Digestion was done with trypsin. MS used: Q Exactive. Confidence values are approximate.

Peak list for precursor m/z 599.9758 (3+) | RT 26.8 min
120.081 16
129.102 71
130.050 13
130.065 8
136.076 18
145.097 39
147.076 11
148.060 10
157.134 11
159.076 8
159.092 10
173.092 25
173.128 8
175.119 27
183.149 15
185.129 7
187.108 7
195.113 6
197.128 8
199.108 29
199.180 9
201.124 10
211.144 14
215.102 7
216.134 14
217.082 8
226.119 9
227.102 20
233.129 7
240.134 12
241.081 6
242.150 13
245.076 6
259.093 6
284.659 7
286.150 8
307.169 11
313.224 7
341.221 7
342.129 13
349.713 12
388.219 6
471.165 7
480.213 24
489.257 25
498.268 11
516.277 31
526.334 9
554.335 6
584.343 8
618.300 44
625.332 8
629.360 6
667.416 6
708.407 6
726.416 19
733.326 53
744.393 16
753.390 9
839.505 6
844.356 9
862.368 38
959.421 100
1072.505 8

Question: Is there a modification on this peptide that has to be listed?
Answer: No reportable modification.

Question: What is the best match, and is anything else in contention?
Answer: TASKQPLLPEDEWQR, probability 99%

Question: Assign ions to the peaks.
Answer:
| m/z | ion |
|---|---|
| 175.12 | y1+ +R |
| 489.26 | y3+ +WQ |
| 618.30 | y4+ +E |
| 733.33 | y5+ +D |
| 862.37 | y6+ +E |
| 959.42 | y7+ +P |
| 480.21 | y7++ |
| 1072.51 | y8+ +L |
| 173.09 | b2+ +TA |
| 388.22 | b4+ +SK |
| 516.28 | b5+ +Q |
| 307.17 | b6++ +P |
| 726.42 | b7+ +L |
| 839.51 | b8+ +L |
| 286.15 | y2-NH3+ |
| 844.36 | y6-H2O+ |
| 498.27 | b5-H2O+ |
| 708.41 | b7-H2O+ |
| 145.10 | a2+ |
| 159.08 | internal AS |
| 183.15 | internal PL-CO |
| 199.11 | internal PE-CO |
| 211.14 | internal PL |
| 216.13 | internal SK |
| 217.08 | internal ED-CO |
| 226.12 | internal QP |
| 227.10 | internal PE |
| 245.08 | internal ED |
| 342.13 | internal PED |
| 159.09 | imm. W |